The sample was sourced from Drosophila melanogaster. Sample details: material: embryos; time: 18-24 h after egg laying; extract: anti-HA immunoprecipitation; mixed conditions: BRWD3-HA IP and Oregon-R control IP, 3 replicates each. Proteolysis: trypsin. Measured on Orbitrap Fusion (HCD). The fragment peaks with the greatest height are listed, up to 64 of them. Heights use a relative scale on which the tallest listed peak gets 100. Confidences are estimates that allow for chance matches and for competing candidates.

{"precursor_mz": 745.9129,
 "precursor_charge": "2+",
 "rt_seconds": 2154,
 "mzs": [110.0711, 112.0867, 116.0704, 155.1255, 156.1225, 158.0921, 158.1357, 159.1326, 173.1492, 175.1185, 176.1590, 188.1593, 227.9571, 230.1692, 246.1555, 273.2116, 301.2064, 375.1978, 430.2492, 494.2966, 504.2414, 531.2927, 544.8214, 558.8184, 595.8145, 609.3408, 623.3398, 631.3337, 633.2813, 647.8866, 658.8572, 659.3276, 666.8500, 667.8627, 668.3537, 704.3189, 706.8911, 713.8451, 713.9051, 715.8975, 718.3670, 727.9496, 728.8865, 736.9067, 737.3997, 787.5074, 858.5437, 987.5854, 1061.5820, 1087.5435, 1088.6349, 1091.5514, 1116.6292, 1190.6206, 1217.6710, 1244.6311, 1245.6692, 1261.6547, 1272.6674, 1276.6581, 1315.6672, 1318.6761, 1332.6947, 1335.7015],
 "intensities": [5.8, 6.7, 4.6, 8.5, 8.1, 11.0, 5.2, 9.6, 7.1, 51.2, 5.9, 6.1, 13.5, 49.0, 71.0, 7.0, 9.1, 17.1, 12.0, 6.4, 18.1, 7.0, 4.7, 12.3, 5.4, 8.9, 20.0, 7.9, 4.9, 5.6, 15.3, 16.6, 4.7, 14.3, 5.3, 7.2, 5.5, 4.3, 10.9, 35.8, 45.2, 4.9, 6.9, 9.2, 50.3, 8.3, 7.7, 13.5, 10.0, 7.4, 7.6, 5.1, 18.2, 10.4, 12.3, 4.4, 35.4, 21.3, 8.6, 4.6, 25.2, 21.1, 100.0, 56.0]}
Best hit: [TMT6plex]-AEK[TMT6plex]AEEEAR [high]
PTMs: a TMT 6/10/11-plex tag on the N-terminus and a TMT 6/10/11-plex tag on K3
Elemental formula: C57[13C]8H109N15[15N]2O22
Calculated monoisotopic mass: 1489.8142 Da
Mass error: -2.0 ppm
Share of listed intensity explained: 50%
Backbone bonds with an ion: 8 of 8
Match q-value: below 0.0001
Precursor neutral mass: 1489.811 Da
Identified fragments: imm. R-17 (112.09); y1-17 (158.09); y1 (175.12); cleaved tag (230.17); y2 (246.16); a1 (273.21); b1 (301.21); y3 (375.20); b2 (430.25); b5^2+ (494.30); y4 (504.24); y7^2+ (531.29); b6^2+ (558.82); y8^2+ (595.81); b7^2+ (623.34); y5 (633.28); b8^2+ (658.86); y6 (704.32); p-18^2+ (736.91); p-17^2+ (737.40); b3 (787.51); b4 (858.54); b5 (987.59); y7 (1061.58); a6 (1088.63); b6 (1116.63); y8 (1190.62); a7 (1217.67); b7 (1245.67)